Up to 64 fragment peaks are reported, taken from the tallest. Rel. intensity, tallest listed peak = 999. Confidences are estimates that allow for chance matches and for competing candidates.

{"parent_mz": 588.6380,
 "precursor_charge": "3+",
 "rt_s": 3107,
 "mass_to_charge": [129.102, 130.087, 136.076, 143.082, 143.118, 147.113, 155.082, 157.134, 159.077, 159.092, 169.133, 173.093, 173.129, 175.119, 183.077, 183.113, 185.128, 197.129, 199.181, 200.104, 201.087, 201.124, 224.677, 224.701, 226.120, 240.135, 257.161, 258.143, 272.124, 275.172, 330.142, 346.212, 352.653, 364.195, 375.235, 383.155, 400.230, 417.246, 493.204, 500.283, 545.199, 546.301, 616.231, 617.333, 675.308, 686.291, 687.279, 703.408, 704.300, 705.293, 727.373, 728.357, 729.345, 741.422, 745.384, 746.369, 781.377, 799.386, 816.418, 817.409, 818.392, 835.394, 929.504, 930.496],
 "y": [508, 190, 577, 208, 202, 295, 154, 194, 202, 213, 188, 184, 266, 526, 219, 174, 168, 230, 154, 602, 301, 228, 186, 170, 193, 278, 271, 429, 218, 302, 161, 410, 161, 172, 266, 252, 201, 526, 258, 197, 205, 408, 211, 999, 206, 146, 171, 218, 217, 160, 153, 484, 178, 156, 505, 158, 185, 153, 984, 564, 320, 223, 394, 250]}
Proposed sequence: TGGNYAASLLAQAEAAQK
Conf.: confident, 99%
Other candidates: nothing close
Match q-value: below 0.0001 | Precursor neutral mass: 1762.892 Da | Order taken from the database: T1-G2, G3-N4, A6-L9, Q12-E14
Fragment annotation: 816.418 y8; 200.104 internal AQ; 136.076 imm. Y; 417.246 y4; 129.102 y1-H2O; 745.384 y7; 728.357 y7-NH3; 258.143 y2-NH3; 346.212 y3; 929.504 y9; 275.172 y2; 201.087 internal AE; 147.113 y1; 257.161 y2-H2O; 173.129 internal SL-CO; 493.204 b5; 201.124 internal SL; 835.394 b9; 183.077 internal AE-H2O; 272.124 internal AEA; 704.300 b8-H2O; 143.082 internal AA; 159.077 b2; 157.134 internal LA-CO; 130.087 y1-NH3; 173.093 internal AE-CO; 183.113 internal SL-H2O; 364.195 y7-H2O++; 185.128 internal LA; 330.142 b4; 727.373 y7-H2O

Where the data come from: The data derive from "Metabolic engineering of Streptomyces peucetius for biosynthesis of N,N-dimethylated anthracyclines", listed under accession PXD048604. The sample was prepared from Streptomyces peucetius subsp. caesius. Protease for the digest: trypsin. Instrument and fragmentation method: Q Exactive HF, HCD.